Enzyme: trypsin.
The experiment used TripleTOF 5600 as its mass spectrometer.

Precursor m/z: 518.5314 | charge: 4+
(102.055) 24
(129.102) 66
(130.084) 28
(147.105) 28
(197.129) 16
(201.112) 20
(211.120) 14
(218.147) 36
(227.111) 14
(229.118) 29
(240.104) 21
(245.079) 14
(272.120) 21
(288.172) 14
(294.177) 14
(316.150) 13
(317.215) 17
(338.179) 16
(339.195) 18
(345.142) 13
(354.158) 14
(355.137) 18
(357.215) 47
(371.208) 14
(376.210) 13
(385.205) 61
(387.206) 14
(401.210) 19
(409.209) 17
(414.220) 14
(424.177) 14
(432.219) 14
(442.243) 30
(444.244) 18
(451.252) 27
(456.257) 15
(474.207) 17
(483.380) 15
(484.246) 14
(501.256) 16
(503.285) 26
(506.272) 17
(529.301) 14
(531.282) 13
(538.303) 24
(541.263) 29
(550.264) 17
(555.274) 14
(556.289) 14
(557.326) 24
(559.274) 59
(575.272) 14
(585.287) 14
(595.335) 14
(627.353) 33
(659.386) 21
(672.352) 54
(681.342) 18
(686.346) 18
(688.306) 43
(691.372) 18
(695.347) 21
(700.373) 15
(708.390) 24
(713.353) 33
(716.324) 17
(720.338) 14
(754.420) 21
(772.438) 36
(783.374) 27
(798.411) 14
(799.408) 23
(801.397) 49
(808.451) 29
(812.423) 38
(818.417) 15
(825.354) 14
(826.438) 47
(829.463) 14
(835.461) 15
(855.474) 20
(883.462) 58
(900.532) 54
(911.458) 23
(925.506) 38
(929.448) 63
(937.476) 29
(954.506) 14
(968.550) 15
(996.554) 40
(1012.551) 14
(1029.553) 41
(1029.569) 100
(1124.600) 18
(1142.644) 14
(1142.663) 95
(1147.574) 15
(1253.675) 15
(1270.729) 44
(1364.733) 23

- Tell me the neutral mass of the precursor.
  2070.096 Da [(m/z − 1.00728) × 4].

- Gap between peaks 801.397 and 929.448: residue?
  Observed 128.051, residue mass 128.059, matched to glutamine (Q).

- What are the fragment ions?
  218.147 y2 +AK | 317.215 y3 +V | 503.285 y5 +GE | 659.386 y6 +R | 900.532 y8 +QL | 1029.569 y9 +E | 1142.644 y10 +I | 1270.729 y11 +Q | 700.373 y12 2+ +E | 357.215 b3 +IKD | 557.326 b5 +LS | 672.352 b6 +D | 801.397 b7 +E | 401.210 b7 2+ | 929.448 b8 +Q | 129.102 y1-H2O | 130.084 y1-NH3 | 1012.551 y9-NH3 | 1253.675 y11-NH3 | 627.353 y11-NH3 2+ | 691.372 y12-H2O 2+ | 783.374 b7-H2O | 911.458 b8-H2O | 954.506 b17-NH3 2+ | 316.150 internal-DLS | 444.244 internal-KDLS | 456.257 internal-LRGE | 102.055 Imm-E

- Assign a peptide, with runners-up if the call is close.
  IKDLSDEQIEQLRGEVAK
Estimated confidence: confident

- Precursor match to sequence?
  Taking 518.5312 as the calculated m/z, the error equals +0.4 ppm.

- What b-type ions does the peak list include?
  b3, b5, b6, b7 and b8.